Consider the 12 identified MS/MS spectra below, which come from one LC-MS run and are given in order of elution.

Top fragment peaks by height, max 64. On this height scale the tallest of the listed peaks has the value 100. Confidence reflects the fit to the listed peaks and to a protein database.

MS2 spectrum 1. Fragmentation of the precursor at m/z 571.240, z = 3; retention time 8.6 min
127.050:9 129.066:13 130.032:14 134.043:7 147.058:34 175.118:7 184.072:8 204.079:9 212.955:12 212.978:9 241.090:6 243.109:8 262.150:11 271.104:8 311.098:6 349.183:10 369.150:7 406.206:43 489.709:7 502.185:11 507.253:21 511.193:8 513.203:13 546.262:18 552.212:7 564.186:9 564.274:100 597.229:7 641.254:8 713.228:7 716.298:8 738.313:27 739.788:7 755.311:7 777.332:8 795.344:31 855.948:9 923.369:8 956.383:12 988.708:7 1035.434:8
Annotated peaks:
mz,ion
175.118,y1
262.150,y2
349.183,y3
406.206,y4
507.253,y5
564.274,y6
738.313,y7
795.344,y8
129.066,b2
243.109,b4
716.298,b11
546.262,y6-H2O
777.332,y8-H2O
489.709,y11-H2O 2+
1035.434,y12-H2O
513.203,b8-H2O
641.254,b10-H2O
755.311,b12-H2O
956.383,b15-H2O
Best match: AGGGGGSSGAGGGSGC(pam)GTGSSR, probability 0.99

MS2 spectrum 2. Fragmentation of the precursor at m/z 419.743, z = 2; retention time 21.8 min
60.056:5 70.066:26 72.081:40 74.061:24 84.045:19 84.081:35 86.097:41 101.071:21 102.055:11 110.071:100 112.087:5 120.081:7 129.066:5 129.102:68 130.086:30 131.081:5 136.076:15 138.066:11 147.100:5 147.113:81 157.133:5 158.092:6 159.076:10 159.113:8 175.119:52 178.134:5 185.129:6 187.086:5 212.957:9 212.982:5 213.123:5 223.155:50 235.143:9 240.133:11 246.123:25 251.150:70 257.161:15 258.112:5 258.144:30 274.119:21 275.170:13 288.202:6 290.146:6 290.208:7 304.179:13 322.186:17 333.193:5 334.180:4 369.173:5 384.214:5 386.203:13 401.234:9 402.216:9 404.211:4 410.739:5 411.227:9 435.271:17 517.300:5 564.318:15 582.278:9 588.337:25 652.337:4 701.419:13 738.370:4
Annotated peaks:
mz,ion
147.113,y1
275.170,y2
404.211,y3
517.300,y4
588.337,y5
701.419,y6
251.150,b2
322.186,b3
435.271,b4
564.318,b5
129.102,y1-H2O
130.086,y1-NH3
257.161,y2-H2O
258.144,y2-NH3
386.203,y3-H2O
304.179,b3-H2O
223.155,a2
410.739,prec-H2O 2+
411.227,prec-NH3 2+
157.133,int. LA-CO
185.129,int. LA
84.045,immonium E-H2O
84.081,immonium K-NH3
86.097,immonium L/I
101.071,immonium Q
102.055,immonium E
110.071,immonium H
Best match: HLAIEQK, probability 0.99

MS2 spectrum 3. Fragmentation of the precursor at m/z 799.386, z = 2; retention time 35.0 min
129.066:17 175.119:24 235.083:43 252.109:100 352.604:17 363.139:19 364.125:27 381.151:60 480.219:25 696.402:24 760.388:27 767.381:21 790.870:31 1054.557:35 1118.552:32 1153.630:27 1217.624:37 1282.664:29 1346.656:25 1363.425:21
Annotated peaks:
mz,ion
175.119,y1
1118.552,y9
1217.624,y10
1346.656,y11
252.109,b2
381.151,b3
480.219,b4
696.402,y6-CH4SO
1054.557,y9-CH4SO
1282.664,y11-CH4SO
235.083,b2-NH3
363.139,b3-H2O
364.125,b3-NH3
767.381,prec-CH4SO 2+
790.870,prec-NH3 2+
Best match: NHEVTEQPM(ox)VLER, probability 0.90

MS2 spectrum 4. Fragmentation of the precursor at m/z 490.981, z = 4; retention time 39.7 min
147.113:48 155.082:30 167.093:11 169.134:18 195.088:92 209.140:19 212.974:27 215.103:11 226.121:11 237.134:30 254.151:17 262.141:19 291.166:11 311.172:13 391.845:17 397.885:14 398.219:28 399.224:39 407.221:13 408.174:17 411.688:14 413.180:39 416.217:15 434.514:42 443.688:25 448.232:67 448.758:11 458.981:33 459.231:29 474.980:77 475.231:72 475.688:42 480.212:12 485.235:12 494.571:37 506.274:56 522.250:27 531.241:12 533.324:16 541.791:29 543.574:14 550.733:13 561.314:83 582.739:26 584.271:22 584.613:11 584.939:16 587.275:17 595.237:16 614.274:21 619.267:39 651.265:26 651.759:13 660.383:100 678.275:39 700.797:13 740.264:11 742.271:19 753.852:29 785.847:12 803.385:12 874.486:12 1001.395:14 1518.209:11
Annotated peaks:
mz,ion
147.113,y1
262.141,y2
167.093,y3 2+
480.212,y4
595.237,y5
742.271,y6
475.688,y8 2+
582.739,y10 2+
651.265,y11 2+
434.514,y11 3+
700.797,y12 2+
785.847,y14 2+
195.088,b2
448.232,b5
561.314,b6
660.383,b7
399.224,b8 2+
448.758,b9 2+
506.274,b10 2+
541.791,b11 2+
407.221,b12 3+
494.571,b14 3+
543.574,b15 3+
531.241,y5-CH4SO
678.275,y6-CH4SO
443.688,y8-CH4SO 2+
1001.395,y9-CH4SO
619.267,y11-CH4SO 2+
753.852,y14-CH4SO 2+
474.980,prec-CH4SO 4+
155.082,int. GP
209.140,int. VH-CO
215.103,int. VD
237.134,int. VH
254.151,int. GPV
311.172,int. GPVG
475.231,prec-CH4SO 4+ iso1
Best match: HGPVGLVHVDAHM(ox)DM(ox)ADK, probability 0.99

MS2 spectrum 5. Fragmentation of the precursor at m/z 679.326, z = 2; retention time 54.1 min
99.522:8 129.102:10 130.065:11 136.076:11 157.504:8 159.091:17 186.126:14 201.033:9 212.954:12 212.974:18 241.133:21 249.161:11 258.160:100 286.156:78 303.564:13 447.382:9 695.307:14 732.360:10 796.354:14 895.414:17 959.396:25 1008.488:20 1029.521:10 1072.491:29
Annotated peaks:
mz,ion
695.307,y6
796.354,y7
959.396,y8
1072.491,y9
286.156,b2
129.102,y1-H2O
186.126,y2-H2O
895.414,y8-CH4SO
258.160,a2
136.076,immonium Y
159.091,immonium W
Best match: WVIYTTEM(ox)NGK, probability 0.90

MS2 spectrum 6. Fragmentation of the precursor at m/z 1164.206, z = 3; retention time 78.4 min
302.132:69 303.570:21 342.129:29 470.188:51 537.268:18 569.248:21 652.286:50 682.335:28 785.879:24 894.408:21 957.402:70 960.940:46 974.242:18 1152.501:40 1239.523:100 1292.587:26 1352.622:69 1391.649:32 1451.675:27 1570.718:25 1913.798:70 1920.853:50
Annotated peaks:
mz,ion
537.268,y4
652.286,y5
894.408,y7
1152.501,y9
1239.523,y10
1352.622,y11
1451.675,y12
1920.853,y16
960.940,y16 2+
1570.718,b15
569.248,int. PDEQV
682.335,int. PDEQVL
Best match: SAGTQELDDQVQANLPDEQVLSEEEIDENFK, probability 0.90

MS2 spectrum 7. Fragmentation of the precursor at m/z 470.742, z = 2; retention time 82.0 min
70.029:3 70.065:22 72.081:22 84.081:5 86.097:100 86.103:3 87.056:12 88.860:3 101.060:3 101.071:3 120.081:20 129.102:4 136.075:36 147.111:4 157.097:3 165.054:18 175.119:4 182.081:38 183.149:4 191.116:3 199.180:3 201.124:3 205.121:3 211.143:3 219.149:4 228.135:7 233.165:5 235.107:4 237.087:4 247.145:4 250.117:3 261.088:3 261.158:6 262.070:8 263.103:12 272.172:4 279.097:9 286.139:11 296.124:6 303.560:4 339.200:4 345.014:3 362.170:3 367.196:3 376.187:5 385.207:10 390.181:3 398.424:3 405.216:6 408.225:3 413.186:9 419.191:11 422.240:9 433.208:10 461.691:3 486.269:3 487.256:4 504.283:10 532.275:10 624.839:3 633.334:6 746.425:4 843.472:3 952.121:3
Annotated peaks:
mz,ion
182.081,y1
296.124,y2
157.097,b2
385.207,b4
532.275,b5
279.097,y2-NH3
367.196,b4-H2O
129.102,a2
504.283,a5
228.135,int. LN
233.165,int. FL-CO
235.107,int. DF-CO
261.158,int. FL
263.103,int. DF
286.139,int. GID
376.187,int. IDF
433.208,int. GIDF
72.081,immonium V
86.097,immonium L/I
87.056,immonium N
120.081,immonium F
136.075,immonium Y
Best match: VGIDFLNY, probability 0.98

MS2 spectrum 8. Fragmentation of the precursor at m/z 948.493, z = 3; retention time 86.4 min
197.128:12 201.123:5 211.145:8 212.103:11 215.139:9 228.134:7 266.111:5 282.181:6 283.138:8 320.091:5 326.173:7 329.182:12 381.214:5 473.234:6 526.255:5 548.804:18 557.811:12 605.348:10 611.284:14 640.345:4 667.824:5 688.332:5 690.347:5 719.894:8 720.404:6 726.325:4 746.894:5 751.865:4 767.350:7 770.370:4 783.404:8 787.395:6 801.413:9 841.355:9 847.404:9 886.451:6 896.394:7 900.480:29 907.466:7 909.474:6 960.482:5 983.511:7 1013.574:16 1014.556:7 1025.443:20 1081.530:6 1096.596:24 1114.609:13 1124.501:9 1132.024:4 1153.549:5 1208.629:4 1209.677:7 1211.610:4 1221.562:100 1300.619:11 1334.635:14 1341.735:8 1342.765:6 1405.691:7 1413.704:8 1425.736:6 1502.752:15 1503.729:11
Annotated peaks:
mz,ion
381.214,y3
767.350,y7
896.394,y8
1025.443,y9
1124.501,y10
1221.562,y11
611.284,y11 2+
1334.635,y12
667.824,y12 2+
1405.691,y13
1502.752,y14
751.865,y14 2+
211.145,b2
801.413,b7
900.480,b8
1013.574,b9
1114.609,b10
1341.735,b12
201.123,y2-NH3
783.404,b7-H2O
1096.596,b10-H2O
1209.677,b11-H2O
197.128,int. PV
212.103,int. NP
215.139,int. IT
228.134,int. QV
282.181,int. PAL
283.138,int. NPA
326.173,int. PVE
329.182,int. TIN
688.332,int. PIFDSQ
Best match: LPIFDSQVITINPALPVEEAAEDYAK, probability 0.99

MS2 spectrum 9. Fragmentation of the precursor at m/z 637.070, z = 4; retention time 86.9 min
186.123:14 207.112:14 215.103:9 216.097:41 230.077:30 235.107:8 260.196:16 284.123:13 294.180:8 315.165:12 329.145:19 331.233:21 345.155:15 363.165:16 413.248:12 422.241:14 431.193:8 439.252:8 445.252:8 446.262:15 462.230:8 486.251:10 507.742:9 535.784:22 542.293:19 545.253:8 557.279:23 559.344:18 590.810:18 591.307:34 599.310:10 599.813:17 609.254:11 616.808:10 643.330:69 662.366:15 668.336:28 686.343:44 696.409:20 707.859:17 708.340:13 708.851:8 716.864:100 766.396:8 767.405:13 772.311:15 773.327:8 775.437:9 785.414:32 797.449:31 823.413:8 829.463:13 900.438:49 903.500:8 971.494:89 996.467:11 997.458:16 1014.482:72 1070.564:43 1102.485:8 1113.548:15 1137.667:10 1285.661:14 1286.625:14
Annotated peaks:
mz,ion
260.196,y2
331.233,y3
446.262,y4
559.344,y5
797.449,y7
971.494,y8
486.251,y8 2+
1070.564,y9
535.784,y9 2+
599.813,y10 2+
1285.661,y11
643.330,y11 2+
716.864,y12 2+
766.396,y13 2+
823.413,y14 2+
413.248,b4
542.293,b5
599.310,b6
686.343,b7
785.414,b8
900.438,b9
1014.482,b10
507.742,b10 2+
1113.548,b11
557.279,b11 2+
590.810,y10-H2O 2+
591.307,y10-NH3 2+
707.859,y12-H2O 2+
668.336,b7-H2O
767.405,b8-H2O
996.467,b10-H2O
997.458,b10-NH3
207.112,int. FS-CO
215.103,int. VD
216.097,int. SQ
230.077,int. DN
235.107,int. FS
315.165,int. SQV
329.145,int. VDN
345.155,int. FSQ-H2O
363.165,int. FSQ
462.230,int. VFSQ
Best match: KVNAEGSVDNVFSQVC(pam)THLDALK, probability 0.99

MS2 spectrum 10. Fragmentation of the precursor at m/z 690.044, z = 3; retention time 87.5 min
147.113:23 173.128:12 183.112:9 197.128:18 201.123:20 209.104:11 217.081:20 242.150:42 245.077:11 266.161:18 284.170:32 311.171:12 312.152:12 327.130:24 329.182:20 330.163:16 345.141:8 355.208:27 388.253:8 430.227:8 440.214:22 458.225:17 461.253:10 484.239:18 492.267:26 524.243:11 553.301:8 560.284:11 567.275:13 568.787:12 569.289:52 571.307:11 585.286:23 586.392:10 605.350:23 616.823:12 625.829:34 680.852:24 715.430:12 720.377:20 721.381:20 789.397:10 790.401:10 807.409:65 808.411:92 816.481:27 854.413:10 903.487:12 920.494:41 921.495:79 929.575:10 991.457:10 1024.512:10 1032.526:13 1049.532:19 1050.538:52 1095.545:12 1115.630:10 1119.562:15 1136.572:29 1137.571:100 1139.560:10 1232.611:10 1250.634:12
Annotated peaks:
mz,ion
147.113,y1
388.253,y4
586.392,y6
715.430,y7
816.481,y8
929.575,y9
1115.630,y11
242.150,b2
585.286,b5
1139.560,b11
567.275,b5-H2O
329.182,a3
Best match: QLDEVPASIDALTEVVAAVK, probability 0.90

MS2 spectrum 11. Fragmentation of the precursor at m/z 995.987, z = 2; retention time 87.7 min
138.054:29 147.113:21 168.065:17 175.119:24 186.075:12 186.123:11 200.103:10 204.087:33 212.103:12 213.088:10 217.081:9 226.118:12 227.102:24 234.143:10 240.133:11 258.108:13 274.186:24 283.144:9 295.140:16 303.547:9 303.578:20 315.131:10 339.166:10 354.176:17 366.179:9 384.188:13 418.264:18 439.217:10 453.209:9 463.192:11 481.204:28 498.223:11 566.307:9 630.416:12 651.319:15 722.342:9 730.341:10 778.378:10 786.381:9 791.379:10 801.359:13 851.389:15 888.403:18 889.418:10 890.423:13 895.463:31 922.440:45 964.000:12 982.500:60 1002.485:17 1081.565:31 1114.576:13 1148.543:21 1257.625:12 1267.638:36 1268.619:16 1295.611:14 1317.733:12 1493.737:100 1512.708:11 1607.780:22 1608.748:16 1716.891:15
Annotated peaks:
mz,ion
175.119,y1
895.463,y7
982.500,y8
1081.565,y9
1267.638,y10
1493.737,y12
1607.780,y13
384.188,b5
498.223,b6
295.140,b4-H2O
366.179,b5-H2O
481.204,b6-NH3
226.118,int. GPA
240.133,int. PAA
354.176,int. PAAN
Best match: SGPAANPEWVSPFSFLER, probability 0.90

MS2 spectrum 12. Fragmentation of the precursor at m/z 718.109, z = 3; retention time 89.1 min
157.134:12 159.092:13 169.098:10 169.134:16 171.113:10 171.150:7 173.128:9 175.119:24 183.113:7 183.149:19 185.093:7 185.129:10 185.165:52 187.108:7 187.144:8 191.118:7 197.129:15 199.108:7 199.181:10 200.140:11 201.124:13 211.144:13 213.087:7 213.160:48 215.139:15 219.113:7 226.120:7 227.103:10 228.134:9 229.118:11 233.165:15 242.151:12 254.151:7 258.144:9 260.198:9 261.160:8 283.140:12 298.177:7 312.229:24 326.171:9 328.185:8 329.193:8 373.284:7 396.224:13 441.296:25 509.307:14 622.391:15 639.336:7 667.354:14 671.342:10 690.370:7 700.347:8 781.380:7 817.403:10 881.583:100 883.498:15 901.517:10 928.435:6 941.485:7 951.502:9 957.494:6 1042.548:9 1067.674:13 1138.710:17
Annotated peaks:
mz,ion
260.198,y2
373.284,y3
187.144,y3 2+
881.583,y8
441.296,y8 2+
213.160,b2
312.229,b3
901.517,b10
883.498,b10-H2O
185.165,a2
258.144,int. ASV
283.140,int. PAN
396.224,int. PANL
509.307,int. PANLL
622.391,int. PANLLL
Best match: IVVVGFAGGTIASVPANLLLLK, probability 0.90

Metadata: The sample is from Bos taurus. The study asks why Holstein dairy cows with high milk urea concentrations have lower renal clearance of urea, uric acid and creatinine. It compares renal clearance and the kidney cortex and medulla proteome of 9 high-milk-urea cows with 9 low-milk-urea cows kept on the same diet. Experimental condition: strain: German Holstein; material: kidney cortex and medulla; medium: total mixed ration, 15% crude protein. The proteins had been digested by trypsin. Source instrument: Q Exactive HF.